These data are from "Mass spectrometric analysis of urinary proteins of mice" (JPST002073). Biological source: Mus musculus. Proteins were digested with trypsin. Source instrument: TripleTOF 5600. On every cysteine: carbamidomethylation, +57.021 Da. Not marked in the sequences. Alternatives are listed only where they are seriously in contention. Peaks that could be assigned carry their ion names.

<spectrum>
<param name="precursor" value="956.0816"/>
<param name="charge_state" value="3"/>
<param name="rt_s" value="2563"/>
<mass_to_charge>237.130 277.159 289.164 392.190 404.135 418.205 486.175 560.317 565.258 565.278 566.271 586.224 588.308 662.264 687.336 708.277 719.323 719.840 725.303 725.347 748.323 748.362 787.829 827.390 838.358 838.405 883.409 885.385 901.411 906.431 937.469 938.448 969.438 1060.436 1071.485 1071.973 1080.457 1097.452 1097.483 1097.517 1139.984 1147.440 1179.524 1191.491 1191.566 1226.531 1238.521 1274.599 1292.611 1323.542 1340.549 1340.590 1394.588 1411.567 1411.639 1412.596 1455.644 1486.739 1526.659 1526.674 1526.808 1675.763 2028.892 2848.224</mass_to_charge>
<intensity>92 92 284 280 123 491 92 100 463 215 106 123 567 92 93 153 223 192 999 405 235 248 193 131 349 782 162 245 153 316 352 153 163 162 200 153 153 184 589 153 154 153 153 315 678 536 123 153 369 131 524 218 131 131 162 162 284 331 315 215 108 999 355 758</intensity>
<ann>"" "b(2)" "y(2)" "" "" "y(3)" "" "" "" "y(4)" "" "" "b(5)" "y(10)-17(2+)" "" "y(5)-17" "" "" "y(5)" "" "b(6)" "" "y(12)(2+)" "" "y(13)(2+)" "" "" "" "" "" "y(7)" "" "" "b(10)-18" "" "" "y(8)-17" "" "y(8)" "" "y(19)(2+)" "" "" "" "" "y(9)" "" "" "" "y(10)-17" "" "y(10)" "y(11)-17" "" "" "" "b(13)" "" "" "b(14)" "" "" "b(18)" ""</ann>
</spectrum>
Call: IYDPVCGTDGITYANECVLCFENR (firm)
Mods: only the fixed ones
Molecular formula: C122H184N32O42S3
Error: -6.2 ppm
Matched intensity: 39%
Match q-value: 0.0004
Protein match: Serine protease inhibitor Kazal-type 1 (Spink1, P09036)
Location: 43-66
Neutral mass: 2865.223 Da
Order taken from the database: I1-Y2, D3-V5, G7-I11, N23-R24